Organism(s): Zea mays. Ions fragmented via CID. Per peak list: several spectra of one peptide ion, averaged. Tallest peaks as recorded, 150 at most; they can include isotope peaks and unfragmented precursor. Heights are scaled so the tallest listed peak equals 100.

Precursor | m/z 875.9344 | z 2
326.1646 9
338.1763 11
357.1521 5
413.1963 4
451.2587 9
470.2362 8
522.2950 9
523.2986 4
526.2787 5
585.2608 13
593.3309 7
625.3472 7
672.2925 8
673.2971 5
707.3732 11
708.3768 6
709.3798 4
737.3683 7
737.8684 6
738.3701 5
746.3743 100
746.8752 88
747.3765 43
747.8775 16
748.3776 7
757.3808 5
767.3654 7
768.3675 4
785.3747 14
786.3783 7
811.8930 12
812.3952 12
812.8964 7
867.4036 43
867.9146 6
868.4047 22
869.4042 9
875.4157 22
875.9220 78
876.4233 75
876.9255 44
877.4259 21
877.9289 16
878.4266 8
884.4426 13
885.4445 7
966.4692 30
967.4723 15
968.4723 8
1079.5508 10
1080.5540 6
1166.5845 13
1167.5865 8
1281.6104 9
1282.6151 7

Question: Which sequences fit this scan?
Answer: AGMPLDSLVC(cam)NAAIYR - 0.99

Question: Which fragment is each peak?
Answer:
| m/z | ion |
|---|---|
| 326.1646 | int PLD |
| 338.1763 | y(2) |
| 357.1521 | b(4) |
| 413.1963 | int PLDS |
| 451.2587 | y(3) |
| 470.2362 | b(5) |
| 522.2950 | y(4) |
| 523.2986 | y(4) M+1 |
| 526.2787 | int PLDSL |
| 585.2608 | b(6) |
| 593.3309 | y(5) |
| 625.3472 | int PLDSLV |
| 672.2925 | b(7) |
| 673.2971 | b(7) M+1 |
| 707.3732 | y(6) |
| 708.3768 | y(6) M+1 |
| 709.3798 | y(6) M+2 |
| 737.3683 | y(13)-H2O++ |
| 737.8684 | y(13)-H2O++ M+1 |
| 738.3701 | y(13)-H2O++ M+2 |
| 746.3743 | y(13)++ |
| 746.8752 | y(13)++ M+1 |
| 747.3765 | y(13)++ M+2 |
| 747.8775 | y(13)++ M+3 |
| 757.3808 | a(8) |
| 767.3654 | b(8)-H2O |
| 768.3675 | b(8)-H2O M+1 |
| 785.3747 | b(8) |
| 786.3783 | b(8) M+1 |
| 811.8930 | y(14)++ |
| 812.3952 | y(14)++ M+1 |
| 812.8964 | y(14)++ M+2 |
| 867.4036 | y(7) |
| 868.4047 | y(7) M+1 |
| 869.4042 | y(7) M+2 |
| 875.9220 | precursor++ |
| 876.4233 | precursor++ M+1 |
| 876.9255 | precursor++ M+2 |
| 877.4259 | precursor++ M+3 |
| 884.4426 | b(9) |
| 885.4445 | b(9) M+1 |
| 966.4692 | y(8) |
| 967.4723 | y(8) M+1 |
| 968.4723 | y(8) M+2 |
| 1079.5508 | y(9) |
| 1080.5540 | y(9) M+1 |
| 1166.5845 | y(10) |
| 1167.5865 | y(10) M+1 |
| 1281.6104 | y(11) |
| 1282.6151 | y(11) M+1 |

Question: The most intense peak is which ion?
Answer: The identity of the m/z 746.3743 peak is y(13)++: the last 13 residues (PLDSLVCNAAIYR), charge 2+.

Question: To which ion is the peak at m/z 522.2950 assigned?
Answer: The ion at m/z 522.2950 is y(4), corresponding to the last 4 residues (AIYR), charge 1+.

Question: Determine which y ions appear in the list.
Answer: y2, y3, y4, y5, y6, y7, y8, y9, y10, y11, y13 and y14.